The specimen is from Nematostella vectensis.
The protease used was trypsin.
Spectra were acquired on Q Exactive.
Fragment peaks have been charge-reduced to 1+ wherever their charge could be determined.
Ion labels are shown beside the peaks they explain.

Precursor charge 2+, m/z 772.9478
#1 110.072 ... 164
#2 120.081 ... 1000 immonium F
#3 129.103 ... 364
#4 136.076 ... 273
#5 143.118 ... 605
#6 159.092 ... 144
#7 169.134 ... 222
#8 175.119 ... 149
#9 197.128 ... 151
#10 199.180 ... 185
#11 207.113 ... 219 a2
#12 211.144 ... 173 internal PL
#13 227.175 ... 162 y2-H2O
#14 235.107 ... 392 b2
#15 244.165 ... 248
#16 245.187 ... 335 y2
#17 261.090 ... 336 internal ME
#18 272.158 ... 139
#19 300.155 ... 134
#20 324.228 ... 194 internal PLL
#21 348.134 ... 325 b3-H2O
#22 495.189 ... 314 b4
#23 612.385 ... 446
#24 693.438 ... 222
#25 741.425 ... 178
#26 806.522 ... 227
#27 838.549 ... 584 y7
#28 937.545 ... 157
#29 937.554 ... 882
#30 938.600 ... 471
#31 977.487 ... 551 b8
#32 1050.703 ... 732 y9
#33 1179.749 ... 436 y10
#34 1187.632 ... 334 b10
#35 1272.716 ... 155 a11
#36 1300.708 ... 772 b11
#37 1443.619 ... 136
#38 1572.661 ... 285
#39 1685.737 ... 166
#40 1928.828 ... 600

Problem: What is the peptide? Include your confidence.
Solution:
- FSMEIVNRPLLIL [near certain, 99%]

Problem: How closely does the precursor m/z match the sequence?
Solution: That is an error of +0.9 ppm, since the calculated m/z is 772.9471.

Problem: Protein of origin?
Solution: Fascin (NEMVEDRAFT_v1g182068, A7RUD3), residues 360 to 372.

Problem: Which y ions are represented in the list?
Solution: y2, y7, y9 and y10.

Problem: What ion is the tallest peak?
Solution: Identity of m/z 120.081: immonium F - the immonium ion of phenylalanine.